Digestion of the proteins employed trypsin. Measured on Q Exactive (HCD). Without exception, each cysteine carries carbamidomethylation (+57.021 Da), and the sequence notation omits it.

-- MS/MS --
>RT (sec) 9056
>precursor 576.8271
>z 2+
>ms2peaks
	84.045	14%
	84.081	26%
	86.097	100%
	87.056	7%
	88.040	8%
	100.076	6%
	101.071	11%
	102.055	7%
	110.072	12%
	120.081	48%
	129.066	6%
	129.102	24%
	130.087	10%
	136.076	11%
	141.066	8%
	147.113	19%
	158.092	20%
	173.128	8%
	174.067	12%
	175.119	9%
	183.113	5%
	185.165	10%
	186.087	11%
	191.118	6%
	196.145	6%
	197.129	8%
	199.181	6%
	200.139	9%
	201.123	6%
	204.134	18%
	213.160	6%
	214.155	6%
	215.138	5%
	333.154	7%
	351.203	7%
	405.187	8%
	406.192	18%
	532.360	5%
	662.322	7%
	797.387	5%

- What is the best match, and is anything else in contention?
  NAFASVVLFGK
P(correct): 0.99

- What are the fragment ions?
  y1 (147.113); y2 (204.134); y3 (351.203); b2 (186.087); b3 (333.154); y1-H2O (129.102); y1-NH3 (130.087); a1 (87.056); a2 (158.092); internal-VL-CO (185.165); internal-VL (213.160); immonium K-NH3 (84.081); immonium L/I (86.097); immonium F (120.081)

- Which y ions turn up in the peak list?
  y1, y2 and y3.